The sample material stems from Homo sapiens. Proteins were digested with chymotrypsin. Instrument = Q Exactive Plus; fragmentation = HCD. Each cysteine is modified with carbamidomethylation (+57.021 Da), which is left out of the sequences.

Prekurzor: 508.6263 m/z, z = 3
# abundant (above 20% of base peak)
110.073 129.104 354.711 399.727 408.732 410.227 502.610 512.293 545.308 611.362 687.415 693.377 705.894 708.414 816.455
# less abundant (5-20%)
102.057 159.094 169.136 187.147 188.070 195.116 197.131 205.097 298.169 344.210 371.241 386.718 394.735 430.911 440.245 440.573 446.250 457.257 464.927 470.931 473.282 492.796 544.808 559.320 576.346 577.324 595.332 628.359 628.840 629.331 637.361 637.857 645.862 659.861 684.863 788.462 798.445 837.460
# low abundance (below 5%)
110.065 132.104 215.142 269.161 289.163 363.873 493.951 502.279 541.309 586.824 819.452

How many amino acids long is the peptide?
Number of residues: 13.

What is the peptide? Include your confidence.
* TLRTSKEPVSRHL, probability 99%

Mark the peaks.
110.073	H immonium
132.104	y1
187.147	a2
197.131	b2-H2O
215.142	b2
269.161	y2
344.210	b6++
354.711	y6++
371.241	b3
399.727	b7-H2O++
408.732	b7++
410.227	y7-H2O++
457.257	b8++
473.282	internal RTSK
512.293	y4
541.309	b5-H2O
559.320	b5
577.324	y10++
611.362	y5
628.359	b11++
687.415	b6
708.414	y6
788.462	a7
798.445	b7-H2O
816.455	b7
819.452	y7-H2O
837.460	y7

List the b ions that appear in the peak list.
b2, b3, b5, b6, b7, b8 and b11.

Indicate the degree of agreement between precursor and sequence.
The error is -0.6 ppm, given a calculated m/z of 508.6266.

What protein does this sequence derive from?
AP-2 complex subunit alpha-1 (AP2A1, O95782), residues 957 to 969.

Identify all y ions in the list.
y1, y2, y4, y5, y6, y7 and y10.